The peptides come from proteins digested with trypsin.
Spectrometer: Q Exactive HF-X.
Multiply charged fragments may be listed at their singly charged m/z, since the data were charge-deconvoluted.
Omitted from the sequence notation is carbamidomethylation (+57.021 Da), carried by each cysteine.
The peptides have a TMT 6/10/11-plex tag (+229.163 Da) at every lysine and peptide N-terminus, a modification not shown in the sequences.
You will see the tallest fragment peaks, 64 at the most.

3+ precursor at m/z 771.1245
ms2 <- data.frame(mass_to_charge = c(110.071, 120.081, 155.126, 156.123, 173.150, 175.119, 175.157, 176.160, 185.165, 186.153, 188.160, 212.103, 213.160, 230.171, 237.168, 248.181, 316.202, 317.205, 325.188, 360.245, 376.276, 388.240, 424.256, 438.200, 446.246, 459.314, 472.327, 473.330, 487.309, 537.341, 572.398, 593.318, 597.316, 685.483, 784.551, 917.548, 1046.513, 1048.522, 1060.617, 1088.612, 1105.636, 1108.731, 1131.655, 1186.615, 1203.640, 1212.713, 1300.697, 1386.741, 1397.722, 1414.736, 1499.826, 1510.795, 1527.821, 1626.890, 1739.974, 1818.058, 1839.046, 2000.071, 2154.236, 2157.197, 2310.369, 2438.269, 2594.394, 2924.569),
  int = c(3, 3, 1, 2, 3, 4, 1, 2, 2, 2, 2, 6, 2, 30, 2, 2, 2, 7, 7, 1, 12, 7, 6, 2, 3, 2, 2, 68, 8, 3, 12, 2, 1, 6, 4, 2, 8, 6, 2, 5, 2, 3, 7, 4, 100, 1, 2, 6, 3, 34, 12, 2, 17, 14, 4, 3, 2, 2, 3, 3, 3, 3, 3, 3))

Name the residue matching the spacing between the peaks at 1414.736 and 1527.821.
The gap amounts to 113.085; the matching residue is leucine or isoleucine (L/I) at residue mass 113.084.

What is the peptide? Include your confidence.
SENKGNDPNIVIVPK
Probability: 99%
Alternative assignments: none in contention

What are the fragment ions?
376.28 y1 +K, 473.33 y2 +P, 237.17 y2²⁺, 572.40 y3 +V, 685.48 y4 +I, 784.55 y5 +V, 1108.73 y8 +PNI, 317.21 b1 +S, 446.25 b2 +E, 917.55 b4 +NK, 1088.61 b6 +GN, 1203.64 b7 +D, 1300.70 b8 +P, 1414.74 b9 +N, 1527.82 b10 +I, 1626.89 b11 +V, 1739.97 b12 +I, 1839.05 b13 +V, 1186.62 b7-NH3, 593.32 b7-H2O²⁺, 1397.72 b9-NH3, 1510.80 b10-NH3, 1060.62 a6, 1386.74 a9, 1499.83 a10, 185.17 int. IV-CO, 212.10 int. PN, 213.16 int. IV, 325.19 int. PNI, 424.26 int. PNIV, 537.34 int. PNIVI, 230.17 intact tag

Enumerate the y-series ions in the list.
y1, y2, y3, y4, y5 and y8.

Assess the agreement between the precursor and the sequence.
Theoretical m/z 771.1245; mass error 0.0 ppm.

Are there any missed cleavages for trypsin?
It contains 1, located after K4.